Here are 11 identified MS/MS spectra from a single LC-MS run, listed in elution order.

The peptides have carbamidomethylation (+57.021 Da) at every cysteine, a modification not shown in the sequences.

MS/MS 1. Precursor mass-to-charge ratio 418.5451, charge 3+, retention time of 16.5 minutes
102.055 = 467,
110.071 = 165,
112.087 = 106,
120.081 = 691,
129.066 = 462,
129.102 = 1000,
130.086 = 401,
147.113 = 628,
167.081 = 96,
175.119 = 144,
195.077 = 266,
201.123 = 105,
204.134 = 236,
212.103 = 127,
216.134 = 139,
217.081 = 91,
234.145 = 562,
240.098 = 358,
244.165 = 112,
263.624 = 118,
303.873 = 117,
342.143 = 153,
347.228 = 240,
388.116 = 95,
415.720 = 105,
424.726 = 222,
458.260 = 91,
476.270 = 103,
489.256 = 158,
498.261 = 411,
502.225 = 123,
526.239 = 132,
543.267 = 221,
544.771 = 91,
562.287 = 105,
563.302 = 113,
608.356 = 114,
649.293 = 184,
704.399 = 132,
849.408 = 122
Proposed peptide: EQFRESELSK selected as M+1
Assignment confidence: confident
Peak labels:
mz,ion
129.102,y1-H2O+
120.081,Imm-F
147.113,y1+
234.145,y2+
102.055,a1+
498.261,y8++
130.086,y1-NH3+
240.098,b2-H2O+
347.228,y3+
424.726,y7++
543.267,b4-H2O+
489.256,y8-H2O++
216.134,y2-H2O+
502.225,internal-RESE
563.302,y5+
112.087,Imm-R-NH3
201.123,internal-LS
415.720,y7-H2O++
562.287,y9++
476.270,y4+
458.260,y4-H2O+
217.081,internal-ES

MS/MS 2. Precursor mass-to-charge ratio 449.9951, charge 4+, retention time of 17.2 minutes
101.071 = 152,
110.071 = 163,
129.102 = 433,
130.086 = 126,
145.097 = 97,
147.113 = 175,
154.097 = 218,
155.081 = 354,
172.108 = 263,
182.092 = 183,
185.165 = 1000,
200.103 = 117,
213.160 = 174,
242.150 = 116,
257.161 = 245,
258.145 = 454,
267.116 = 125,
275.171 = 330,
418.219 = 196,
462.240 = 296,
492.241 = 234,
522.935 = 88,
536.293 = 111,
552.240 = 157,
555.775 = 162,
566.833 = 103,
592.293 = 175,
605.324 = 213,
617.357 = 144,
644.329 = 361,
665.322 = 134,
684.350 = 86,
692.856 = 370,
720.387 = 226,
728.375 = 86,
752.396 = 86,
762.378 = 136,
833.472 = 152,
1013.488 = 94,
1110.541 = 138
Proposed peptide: VIQAPSETHIKTTDQK selected as M+1
Assignment confidence: confident
Peak labels:
mz,ion
185.165,a2+
258.145,y2-NH3+
129.102,y1-H2O+
692.856,y12++
644.329,y11++
275.171,y2+
462.240,y12+++
172.108,internal-QA-CO
257.161,y2-H2O+
720.387,y6+
147.113,y1+
592.293,y5+
213.160,b2+
110.071,Imm-H
552.240,internal-PSETH
101.071,Imm-Q
833.472,y7+
665.322,internal-PSETHI
130.086,y1-NH3+
200.103,internal-QA
242.150,internal-IQ
536.293,y9++
752.396,b14-H2O++
728.375,y13++

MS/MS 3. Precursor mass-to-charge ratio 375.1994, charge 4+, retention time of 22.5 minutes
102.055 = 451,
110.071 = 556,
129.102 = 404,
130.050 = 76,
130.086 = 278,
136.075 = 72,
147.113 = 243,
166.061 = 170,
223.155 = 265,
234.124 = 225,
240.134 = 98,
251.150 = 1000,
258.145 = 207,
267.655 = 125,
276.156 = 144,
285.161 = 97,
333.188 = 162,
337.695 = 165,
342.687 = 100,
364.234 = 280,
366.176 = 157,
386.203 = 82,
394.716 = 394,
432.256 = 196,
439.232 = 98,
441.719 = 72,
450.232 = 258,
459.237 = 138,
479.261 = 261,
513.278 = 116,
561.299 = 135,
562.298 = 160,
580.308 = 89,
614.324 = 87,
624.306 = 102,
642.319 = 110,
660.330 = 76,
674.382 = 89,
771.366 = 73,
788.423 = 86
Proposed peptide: LHIDTENLREEK selected as M+1
Assignment confidence: confident
Peak labels:
mz,ion
251.150,b2+
110.071,Imm-H
102.055,Imm-E
129.102,y1-H2O+
394.716,y6++
364.234,b3+
130.086,y1-NH3+
223.155,a2+
479.261,b4+
450.232,y7-H2O++
147.113,y1+
258.145,y2-H2O+
337.695,y5++
562.298,b5-H2O+
366.176,internal-HID
276.156,y2+
459.237,y7++
561.299,y4+
513.278,internal-ENLR
240.134,b4++
674.382,y5+
580.308,b5+
788.423,y6+
386.203,y6-NH3++

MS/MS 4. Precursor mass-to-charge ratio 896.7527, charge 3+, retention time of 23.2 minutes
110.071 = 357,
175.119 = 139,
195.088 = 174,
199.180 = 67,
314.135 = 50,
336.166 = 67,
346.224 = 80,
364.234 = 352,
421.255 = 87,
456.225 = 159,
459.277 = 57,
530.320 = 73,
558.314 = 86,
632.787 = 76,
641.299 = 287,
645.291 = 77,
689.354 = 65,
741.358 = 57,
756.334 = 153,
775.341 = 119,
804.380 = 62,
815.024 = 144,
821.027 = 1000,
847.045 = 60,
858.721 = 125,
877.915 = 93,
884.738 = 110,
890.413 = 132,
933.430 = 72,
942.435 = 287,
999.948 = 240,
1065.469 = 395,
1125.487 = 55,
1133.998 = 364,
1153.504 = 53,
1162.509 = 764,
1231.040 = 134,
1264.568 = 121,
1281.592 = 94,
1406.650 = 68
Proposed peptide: LLHGHMDECLTVPSGEHGEEQRR selected as M+1
Assignment confidence: confident
Peak labels:
mz,ion
821.027,y21+++
1162.509,y20++
1065.469,y18++
1133.998,y19++
110.071,Imm-H
364.234,b3+
641.299,y11++
942.435,y16++
999.948,y17++
195.088,internal-HG
456.225,y7++
175.119,y1+
1231.040,y21++
890.413,precursor-H2O+++
858.721,y22+++
1264.568,y11-NH3+
775.341,y20+++
1281.592,y11+
877.915,y15++
421.255,b4+
558.314,b5+
346.224,b3-H2O+
645.291,b11-H2O++
632.787,y11-NH3++
530.320,a5+
933.430,b8+
1406.650,b12+
199.180,a2+
689.354,b6+
804.380,b7+
459.277,y3+
741.358,y13++
1125.487,y19-NH3++
1153.504,y20-H2O++

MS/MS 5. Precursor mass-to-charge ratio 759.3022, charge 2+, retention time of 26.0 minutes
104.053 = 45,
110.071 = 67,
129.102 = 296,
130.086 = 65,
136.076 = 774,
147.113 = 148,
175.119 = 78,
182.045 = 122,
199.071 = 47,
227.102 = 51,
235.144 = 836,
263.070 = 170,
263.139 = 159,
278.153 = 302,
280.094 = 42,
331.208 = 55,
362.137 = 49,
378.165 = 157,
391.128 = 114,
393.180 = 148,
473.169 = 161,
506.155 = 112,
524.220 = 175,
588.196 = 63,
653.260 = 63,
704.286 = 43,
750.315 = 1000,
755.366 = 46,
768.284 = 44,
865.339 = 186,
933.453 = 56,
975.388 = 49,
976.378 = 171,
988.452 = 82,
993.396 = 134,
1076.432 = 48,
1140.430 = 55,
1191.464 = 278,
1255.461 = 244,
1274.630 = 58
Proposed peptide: YVN[Deamidated]M[Oxidation]QDPEMDMK
Assignment confidence: confident
Peak labels:
mz,ion
750.315,y6+
235.144,a2+
136.076,Imm-Y
278.153,y2+
129.102,y1-H2O+
1191.464,y10-CH4SO+
1255.461,y10+
865.339,b7+
524.220,y4+
976.378,b8-H2O+
263.070,internal-N[Deamidated]M[Oxidation]
473.169,internal-DPEM
263.139,b2+
378.165,b3+
393.180,y3+
147.113,y1+
993.396,y8+
391.128,internal-N[Deamidated]M[Oxidation]Q
506.155,internal-N[Deamidated]M[Oxidation]QD
130.086,y1-NH3+
653.260,b5+
1140.430,y9+
227.102,internal-PE
362.137,internal-VN[Deamidated]M[Oxidation]
975.388,y8-H2O+
1076.432,y9-CH4SO+
104.053,Imm-M
768.284,b6+
704.286,b6-CH4SO+

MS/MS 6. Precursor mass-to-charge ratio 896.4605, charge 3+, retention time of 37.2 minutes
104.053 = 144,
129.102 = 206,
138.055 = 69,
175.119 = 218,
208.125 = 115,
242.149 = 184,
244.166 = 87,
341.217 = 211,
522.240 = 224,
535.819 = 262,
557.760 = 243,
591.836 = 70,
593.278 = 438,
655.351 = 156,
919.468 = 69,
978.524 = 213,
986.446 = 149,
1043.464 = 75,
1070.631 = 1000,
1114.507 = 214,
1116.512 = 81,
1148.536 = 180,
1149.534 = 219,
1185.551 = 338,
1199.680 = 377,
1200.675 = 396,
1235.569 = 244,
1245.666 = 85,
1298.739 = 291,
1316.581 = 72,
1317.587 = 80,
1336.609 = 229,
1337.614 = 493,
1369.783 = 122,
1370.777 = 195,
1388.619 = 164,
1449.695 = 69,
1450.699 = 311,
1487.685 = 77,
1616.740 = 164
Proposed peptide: RQAEGLSEDGAAMAVEPTQIQLSKR selected as M+2
Assignment confidence: fairly confident
Peak labels:
mz,ion
1070.631,y9+
593.278,b12++
1200.675,y10+ isotope
1199.680,y10+
1185.551,b12+
1298.739,y11+
535.819,y9++
557.760,b11++
522.240,b10++
175.119,y1+
1114.507,b11+
1370.777,y12+ isotope
242.149,internal-QI
655.351,b6+
986.446,b9+
104.053,Imm-M
1369.783,y12+
1317.587,b13+ isotope
1043.464,b10+
1316.581,b13+

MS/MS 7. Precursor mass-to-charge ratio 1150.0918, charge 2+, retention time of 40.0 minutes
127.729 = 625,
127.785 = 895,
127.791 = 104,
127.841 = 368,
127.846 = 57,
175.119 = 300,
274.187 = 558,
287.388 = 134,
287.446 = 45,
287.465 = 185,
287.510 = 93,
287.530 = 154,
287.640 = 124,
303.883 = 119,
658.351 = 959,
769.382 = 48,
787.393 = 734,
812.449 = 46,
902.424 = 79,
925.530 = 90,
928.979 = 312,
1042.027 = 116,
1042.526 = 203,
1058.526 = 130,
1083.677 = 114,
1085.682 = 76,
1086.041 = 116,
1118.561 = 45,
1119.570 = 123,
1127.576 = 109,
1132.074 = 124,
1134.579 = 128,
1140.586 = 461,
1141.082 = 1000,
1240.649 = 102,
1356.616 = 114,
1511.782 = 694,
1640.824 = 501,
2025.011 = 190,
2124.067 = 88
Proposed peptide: KSPESVALIWERDEPGTEVR selected as M+1
Assignment confidence: confident
Peak labels:
mz,ion
1141.082,precursor-NH3++
658.351,y6+
787.393,y7+
1511.782,b13+
274.187,y2+
1640.824,b14+
1140.586,precursor-H2O++
928.979,y16++
175.119,y1+
1042.526,y18++ isotope
1058.526,y9+
1042.027,y18++
1356.616,y11-NH3+
1240.649,b11+
925.530,b9+
2124.067,b19+
902.424,y8+
769.382,y7-H2O+
812.449,b8+

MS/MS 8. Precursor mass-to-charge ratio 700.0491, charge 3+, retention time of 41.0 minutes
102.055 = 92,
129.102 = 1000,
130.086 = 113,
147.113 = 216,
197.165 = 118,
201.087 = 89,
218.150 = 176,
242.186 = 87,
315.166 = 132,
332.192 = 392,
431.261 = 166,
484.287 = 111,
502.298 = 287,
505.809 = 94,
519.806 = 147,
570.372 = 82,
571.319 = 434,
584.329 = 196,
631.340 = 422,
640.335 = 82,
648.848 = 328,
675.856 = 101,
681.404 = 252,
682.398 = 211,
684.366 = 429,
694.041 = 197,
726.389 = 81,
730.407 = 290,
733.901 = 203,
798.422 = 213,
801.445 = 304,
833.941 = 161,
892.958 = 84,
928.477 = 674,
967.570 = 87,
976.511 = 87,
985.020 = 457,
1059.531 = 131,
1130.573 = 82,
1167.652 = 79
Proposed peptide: KLAQRLQEAEEAVEAVNAK selected as M+1
Assignment confidence: confident
Peak labels:
mz,ion
129.102,y1-H2O+
928.477,y17++
985.020,y18++
684.366,b12++
631.340,y6+
332.192,y3+
648.848,b11++
801.445,y8+
730.407,y7+
502.298,y5+
147.113,y1+
798.422,b14++
733.901,b13++
694.041,precursor-NH3+++
584.329,b10++
218.150,y2+
431.261,y4+
833.941,b15++
519.806,b9++
315.166,y3-NH3+
1059.531,y10+
130.086,y1-NH3+
484.287,b8++
675.856,b12-NH3++
102.055,Imm-E
201.087,internal-EA
242.186,b2+
976.511,y18-NH3++
967.570,b8+
892.958,y16++
640.335,b11-NH3++
1130.573,y11+
1167.652,b10+

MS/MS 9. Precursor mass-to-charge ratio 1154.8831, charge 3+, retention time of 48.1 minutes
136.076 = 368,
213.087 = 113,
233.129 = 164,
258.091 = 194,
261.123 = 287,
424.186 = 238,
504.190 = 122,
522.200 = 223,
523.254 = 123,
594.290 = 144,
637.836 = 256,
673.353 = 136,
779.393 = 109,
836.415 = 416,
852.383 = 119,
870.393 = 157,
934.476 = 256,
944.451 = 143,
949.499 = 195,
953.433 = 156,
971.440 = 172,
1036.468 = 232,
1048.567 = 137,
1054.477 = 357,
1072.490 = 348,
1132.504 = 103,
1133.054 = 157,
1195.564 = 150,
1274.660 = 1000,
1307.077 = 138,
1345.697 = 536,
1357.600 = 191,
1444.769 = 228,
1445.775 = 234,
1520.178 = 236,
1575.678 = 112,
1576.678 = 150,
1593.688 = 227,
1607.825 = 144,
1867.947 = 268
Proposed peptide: ETTSHNSLTTPCYTPYYVAPEVLGPEKYDK selected as M+2
Assignment confidence: fairly confident
Peak labels:
mz,ion
1274.660,y11+
1345.697,y12+
836.415,y7+
136.076,Imm-Y
1054.477,b10-H2O+
1072.490,b10+
261.123,internal-PY
1867.947,y16+
637.836,y11++
934.476,y16++
424.186,internal-PYY
1445.775,y13+ isotope
1444.769,y13+
1593.688,b14+
522.200,internal-TPCY
949.499,y8+
258.091,internal-PC
971.440,b9+
233.129,internal-PY-CO
870.393,b8+
953.433,b9-H2O+
1576.678,b14-H2O+ isotope
594.290,internal-PYYVA
1607.825,y14+
1048.567,y9+
673.353,y12++
523.254,internal-PYYV
852.383,b8-H2O+
213.087,b2-H2O+
1575.678,b14-H2O+
779.393,y6+

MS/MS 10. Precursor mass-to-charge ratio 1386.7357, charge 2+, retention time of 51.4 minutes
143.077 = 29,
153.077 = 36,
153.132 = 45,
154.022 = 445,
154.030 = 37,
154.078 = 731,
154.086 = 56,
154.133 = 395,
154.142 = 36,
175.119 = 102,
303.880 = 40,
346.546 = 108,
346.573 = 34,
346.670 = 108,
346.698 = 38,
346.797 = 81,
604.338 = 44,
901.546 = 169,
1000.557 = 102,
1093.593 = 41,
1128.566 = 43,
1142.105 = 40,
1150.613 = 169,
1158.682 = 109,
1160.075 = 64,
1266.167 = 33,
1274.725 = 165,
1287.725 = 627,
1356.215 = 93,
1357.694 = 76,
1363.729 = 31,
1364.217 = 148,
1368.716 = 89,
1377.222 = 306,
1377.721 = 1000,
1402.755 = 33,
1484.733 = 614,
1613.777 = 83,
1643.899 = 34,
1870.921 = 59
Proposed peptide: LQTENGELSRQLDEKEALISQLTR selected as M+1
Assignment confidence: fairly confident
Peak labels:
mz,ion
1377.721,precursor-NH3++
1287.725,y11+
1484.733,b13+
1377.222,precursor-H2O++
1150.613,y20++
901.546,y8+
1158.682,y10+
1000.557,y17++
175.119,y1+
1613.777,b14+
1870.921,b16+
604.338,y5+
1128.566,b10+
1093.593,y19++
1142.105,y20-NH3++
1643.899,y14+
1402.755,y12+

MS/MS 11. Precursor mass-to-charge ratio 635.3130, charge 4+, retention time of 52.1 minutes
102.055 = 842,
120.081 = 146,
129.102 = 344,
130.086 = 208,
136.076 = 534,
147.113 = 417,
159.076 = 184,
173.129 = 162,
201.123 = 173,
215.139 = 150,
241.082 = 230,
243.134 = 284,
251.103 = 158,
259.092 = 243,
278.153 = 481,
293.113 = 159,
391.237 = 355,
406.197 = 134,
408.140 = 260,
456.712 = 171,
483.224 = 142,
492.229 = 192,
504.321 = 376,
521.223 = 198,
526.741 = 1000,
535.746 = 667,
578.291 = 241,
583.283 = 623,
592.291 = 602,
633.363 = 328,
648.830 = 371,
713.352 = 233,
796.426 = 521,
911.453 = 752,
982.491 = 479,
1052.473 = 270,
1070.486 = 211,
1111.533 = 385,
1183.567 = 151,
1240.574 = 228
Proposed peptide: NKHGETSASASLLEEADYELLMK selected as M+2
Assignment confidence: confident
Peak labels:
mz,ion
526.741,b11-H2O++
102.055,Imm-E
911.453,y7+
535.746,b11++
583.283,b12-H2O++
592.291,b12++
136.076,Imm-Y
796.426,y6+
278.153,y2+
982.491,y8+
147.113,y1+
1111.533,y9+
504.321,y4+
648.830,b13++
391.237,y3+
129.102,y1-H2O+
633.363,y5+
243.134,internal-LE
1052.473,b11-H2O+
408.140,internal-DYE
259.092,internal-EE
713.352,b14++
241.082,internal-EE-H2O
1240.574,y10+
1070.486,b11+
130.086,y1-NH3+
521.223,internal-DYEL
492.229,b10++
159.076,internal-SA
201.123,internal-SL
456.712,b9++
173.129,internal-SL-CO
293.113,internal-YE
1183.567,b12+
215.139,internal-LE-CO
483.224,b10-H2O++
406.197,internal-YEL

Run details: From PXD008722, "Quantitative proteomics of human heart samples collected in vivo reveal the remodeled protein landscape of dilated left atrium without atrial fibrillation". Sample species: Homo sapiens. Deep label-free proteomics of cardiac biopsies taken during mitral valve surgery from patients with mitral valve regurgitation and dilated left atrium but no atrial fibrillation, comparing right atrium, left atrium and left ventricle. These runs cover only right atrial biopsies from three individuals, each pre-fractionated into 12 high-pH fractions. Recorded for this sample: material: right atrium biopsy; clinical group: mitral valve regurgitation; fraction: 7. The protein sample was treated with trypsin for digestion. MS2 spectra: HCD, acquired on Q Exactive.